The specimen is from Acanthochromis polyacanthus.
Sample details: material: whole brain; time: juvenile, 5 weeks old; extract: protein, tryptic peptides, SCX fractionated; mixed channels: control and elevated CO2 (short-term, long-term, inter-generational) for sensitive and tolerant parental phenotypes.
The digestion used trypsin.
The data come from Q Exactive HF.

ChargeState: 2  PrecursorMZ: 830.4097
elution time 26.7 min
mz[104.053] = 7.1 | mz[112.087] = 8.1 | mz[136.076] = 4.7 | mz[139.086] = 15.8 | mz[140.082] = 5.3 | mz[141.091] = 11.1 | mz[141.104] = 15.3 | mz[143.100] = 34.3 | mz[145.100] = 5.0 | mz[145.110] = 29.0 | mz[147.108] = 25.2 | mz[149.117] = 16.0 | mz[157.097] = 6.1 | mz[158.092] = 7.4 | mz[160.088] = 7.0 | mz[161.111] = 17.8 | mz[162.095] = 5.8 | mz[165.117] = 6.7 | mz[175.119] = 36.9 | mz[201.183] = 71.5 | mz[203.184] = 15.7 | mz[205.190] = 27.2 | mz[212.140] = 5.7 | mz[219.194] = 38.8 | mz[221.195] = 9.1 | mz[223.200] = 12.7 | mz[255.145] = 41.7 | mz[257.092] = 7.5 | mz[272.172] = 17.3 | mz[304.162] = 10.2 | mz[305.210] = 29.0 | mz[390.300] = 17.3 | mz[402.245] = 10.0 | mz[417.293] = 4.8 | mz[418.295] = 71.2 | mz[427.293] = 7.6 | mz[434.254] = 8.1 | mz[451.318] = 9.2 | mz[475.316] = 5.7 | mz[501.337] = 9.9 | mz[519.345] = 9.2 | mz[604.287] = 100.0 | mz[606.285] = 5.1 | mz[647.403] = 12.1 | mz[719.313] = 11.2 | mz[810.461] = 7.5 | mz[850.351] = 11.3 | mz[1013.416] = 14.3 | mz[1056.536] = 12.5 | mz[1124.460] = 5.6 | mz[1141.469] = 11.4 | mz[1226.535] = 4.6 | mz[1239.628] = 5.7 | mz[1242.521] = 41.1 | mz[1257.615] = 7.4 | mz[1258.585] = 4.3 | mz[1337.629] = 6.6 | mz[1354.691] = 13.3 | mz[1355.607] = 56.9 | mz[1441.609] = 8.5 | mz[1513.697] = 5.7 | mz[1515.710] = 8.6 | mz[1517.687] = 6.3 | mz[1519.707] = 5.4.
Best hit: (+304.21)-LTQYMDGSGMPR (99%)
Error: -0.9 ppm; Cleavages seen: 9 of 11; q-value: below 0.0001; Observed mass: 1658.805 Da
Ion assignments:
  175.119 y1+
  272.172 y2+
  604.287 y6+
  719.313 y7+
  850.351 y8+
  1013.416 y9+
  1141.469 y10+
  1242.521 y11+
  418.295 b1+
  519.345 b2+
  647.403 b3+
  810.461 b4+
  1056.536 b6+
  1257.615 b9+
  158.092 y1-NH3+
  255.145 y2-NH3+
  1124.460 y10-NH3+
  501.337 b2-H2O+
  390.300 a1+
  104.053 imm M
  112.087 imm R-NH3
  136.076 imm Y
  305.210 tag ion